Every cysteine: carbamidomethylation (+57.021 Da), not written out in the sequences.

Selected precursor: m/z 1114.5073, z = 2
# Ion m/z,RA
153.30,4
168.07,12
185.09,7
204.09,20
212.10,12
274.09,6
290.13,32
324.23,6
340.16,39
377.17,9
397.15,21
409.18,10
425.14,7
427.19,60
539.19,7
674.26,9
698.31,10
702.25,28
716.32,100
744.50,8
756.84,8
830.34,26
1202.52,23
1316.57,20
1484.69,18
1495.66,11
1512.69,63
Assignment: DDGHGGYKPFQNPVPNQSPSS
ID confidence: 0.90
Calculated monoisotopic mass: 2226.9930 Da
Intensity explained: 89%
Bonds covered: 9 of 20
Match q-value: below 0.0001
Precursor neutral mass: 2227.000 Da
Residues whose order the peaks leave open: D1-H4, P9-Q11, P13-V14, P15-Q17, P19-S21
Fragment ions:
185.09 → int SP
212.10 → int NP
290.13 → y3
340.16 → int QNP
377.17 → y4
397.15 → a4
425.14 → b4
427.19 → int PNQS
539.19 → b6
674.26 → a7
698.31 → y7-H2O
702.25 → b7
716.32 → y7
756.84 → b14++
830.34 → b8
1202.52 → b11
1316.57 → b12
1484.69 → a14
1495.66 → b14-NH3
1512.69 → b14

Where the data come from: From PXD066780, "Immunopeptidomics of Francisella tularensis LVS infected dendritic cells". Sample preparation did not include digestion with a protease. MS instrument: Q Exactive.